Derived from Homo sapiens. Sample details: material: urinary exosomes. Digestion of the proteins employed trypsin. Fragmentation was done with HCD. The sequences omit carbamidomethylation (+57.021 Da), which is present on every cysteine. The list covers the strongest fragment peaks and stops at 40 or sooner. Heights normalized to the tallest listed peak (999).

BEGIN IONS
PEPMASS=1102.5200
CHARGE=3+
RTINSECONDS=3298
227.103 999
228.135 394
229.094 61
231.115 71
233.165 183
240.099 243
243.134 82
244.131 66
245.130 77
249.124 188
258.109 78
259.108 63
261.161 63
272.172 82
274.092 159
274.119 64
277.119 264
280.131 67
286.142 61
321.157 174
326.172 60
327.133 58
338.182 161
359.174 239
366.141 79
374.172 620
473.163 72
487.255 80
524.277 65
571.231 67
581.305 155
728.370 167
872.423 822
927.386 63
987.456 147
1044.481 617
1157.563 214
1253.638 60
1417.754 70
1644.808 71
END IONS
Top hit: NIMLN[Deamidated]NDELEFEQAPEFLLGDGSFGSVYR, long shot, 25% or NIMLNN[Deamidated]DELEFEQAPEFLLGDGSFGSVYR, long shot, 25% or NIMLNNDELEFEQAPEFLLGDGSFGSVYR with an M+1 precursor, long shot, 25% or NIMLNNDELEFEQ[Deamidated]APEFLLGDGSFGSVYR, long shot, 15%
Source protein: Leucine-rich repeat serine/threonine-protein kinase 2 (LRRK2, Q5S007)
Position in protein: 1867-1895
Species: Homo sapiens
What each peak is, assuming the first: [(338.182, "y2"), (524.277, "y4"), (581.305, "y5"), (728.370, "y6"), (872.423, "y8"), (987.456, "y9"), (1044.481, "y10"), (1157.563, "y11"), (228.135, "b2"), (359.174, "b3"), (321.157, "y2-NH3"), (1253.638, "y12-NH3"), (927.386, "b8-H2O"), (227.103, "PE internal"), (233.165, "FL-CO internal"), (240.099, "EQ-H2O internal"), (243.134, "EL internal"), (244.131, "GSV internal"), (245.130, "IM internal"), (249.124, "EF-CO internal"), (258.109, "EQ internal"), (259.108, "EF-H2O internal"), (261.161, "FL internal"), (277.119, "EF internal"), (286.142, "LGD internal"), (374.172, "PEF internal"), (487.255, "PEFL internal")]